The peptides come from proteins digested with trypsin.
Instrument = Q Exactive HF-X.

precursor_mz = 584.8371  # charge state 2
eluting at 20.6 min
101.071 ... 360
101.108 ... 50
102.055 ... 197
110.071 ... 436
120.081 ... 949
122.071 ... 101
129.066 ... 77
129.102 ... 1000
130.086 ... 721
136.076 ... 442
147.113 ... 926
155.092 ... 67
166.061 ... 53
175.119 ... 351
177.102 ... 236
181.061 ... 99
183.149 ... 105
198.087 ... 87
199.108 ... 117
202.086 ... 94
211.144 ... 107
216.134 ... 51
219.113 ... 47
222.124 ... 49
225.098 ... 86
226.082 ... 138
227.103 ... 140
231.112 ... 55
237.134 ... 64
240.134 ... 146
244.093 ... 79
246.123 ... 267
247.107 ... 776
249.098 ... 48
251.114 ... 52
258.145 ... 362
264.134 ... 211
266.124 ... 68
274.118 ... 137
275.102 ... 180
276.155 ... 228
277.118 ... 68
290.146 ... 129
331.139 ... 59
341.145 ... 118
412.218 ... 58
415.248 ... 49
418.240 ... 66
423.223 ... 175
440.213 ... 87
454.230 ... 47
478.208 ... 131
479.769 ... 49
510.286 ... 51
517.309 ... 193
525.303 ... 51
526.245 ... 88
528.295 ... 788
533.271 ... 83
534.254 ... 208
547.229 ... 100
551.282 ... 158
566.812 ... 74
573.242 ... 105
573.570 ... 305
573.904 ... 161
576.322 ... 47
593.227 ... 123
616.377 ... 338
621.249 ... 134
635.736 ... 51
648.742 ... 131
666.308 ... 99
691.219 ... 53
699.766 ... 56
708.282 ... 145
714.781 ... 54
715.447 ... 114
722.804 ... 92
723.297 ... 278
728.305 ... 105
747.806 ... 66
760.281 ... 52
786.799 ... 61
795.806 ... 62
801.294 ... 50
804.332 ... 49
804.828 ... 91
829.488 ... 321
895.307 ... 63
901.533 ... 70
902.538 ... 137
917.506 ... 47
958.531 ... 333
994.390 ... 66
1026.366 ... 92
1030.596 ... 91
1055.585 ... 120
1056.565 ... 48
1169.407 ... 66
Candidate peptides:
#1 LPENVVVKDR (0.99)
Molecular formula: C51H89N15O16
Monoisotopic mass: 1167.6612 Da
Bond coverage: 9 of 9
Neutral mass: 1167.660 Da
Cleavage: one end was not made by the enzyme
Fragment matches: 528.30 [y9^2] | 175.12 [y1] | 616.38 [y5] | 958.53 [y8] | 829.49 [y7] | 102.06 [imm(E)] | 517.31 [y4] | 290.15 [y2] | 1055.59 [y9] | 715.45 [y6] | 211.14 [b2] | 183.15 [a2] | 418.24 [y3] | 101.11 [imm(K)] | 479.77 [y8^2] | 415.25 [y7^2] | 454.23 [b4] | 576.32 [precursor-NH3^2]